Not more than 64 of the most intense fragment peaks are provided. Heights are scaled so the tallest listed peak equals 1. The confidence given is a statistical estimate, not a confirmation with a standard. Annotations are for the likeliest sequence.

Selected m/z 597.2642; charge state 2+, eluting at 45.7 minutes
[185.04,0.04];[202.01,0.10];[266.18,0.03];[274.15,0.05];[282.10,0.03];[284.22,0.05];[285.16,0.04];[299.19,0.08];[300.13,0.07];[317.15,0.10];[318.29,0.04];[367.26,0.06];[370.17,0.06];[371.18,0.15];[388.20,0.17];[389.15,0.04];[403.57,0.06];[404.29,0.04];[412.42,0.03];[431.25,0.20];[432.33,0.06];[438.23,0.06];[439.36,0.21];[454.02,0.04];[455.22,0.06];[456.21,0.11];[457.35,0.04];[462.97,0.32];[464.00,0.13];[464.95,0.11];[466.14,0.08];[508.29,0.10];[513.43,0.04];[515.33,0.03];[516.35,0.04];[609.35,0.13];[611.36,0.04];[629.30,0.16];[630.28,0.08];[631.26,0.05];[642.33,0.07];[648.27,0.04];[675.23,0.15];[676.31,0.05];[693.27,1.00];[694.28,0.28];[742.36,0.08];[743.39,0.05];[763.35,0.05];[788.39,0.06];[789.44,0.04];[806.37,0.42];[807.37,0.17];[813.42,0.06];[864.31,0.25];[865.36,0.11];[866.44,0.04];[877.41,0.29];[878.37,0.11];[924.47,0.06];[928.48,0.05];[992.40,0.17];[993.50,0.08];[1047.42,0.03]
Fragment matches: 284.22 = y2; 431.25 = y3; 693.27 = y5; 806.37 = y6; 877.41 = y7; 439.36 = y7(2+); 992.40 = y8; 202.01 = b2; 317.15 = b3; 388.20 = b4; 648.27 = b6; 763.35 = b7; 1047.42 = b9; 266.18 = y2-18; 675.23 = y5-18; 788.39 = y6-18; 185.04 = b2-17; 299.19 = b3-18; 370.17 = b4-18; 371.18 = b4-17; 389.15 = b4 iso1; 432.33 = y3 iso1; 694.28 = y5 iso1; 807.37 = y6 iso1; 878.37 = y7 iso1; 993.50 = y8 iso1
Proposed peptide: NSDALFDM(ox)HK
Estimated confidence: near certain, 99%
Chemical formula: C50H76N14O18S
Monoisotopic mass: 1192.5183 Da
Share of listed intensity explained: 59%
Bond coverage: 8 of 9
From protein: Uncharacterized protein (Bd2386, Q6MKK2)
Order not shown by the fragments: N1-S2

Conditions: Peptides were produced with trypsin as the protease. Fragmentation = CID. Expect fragment mass errors of up to 0.5 m/z.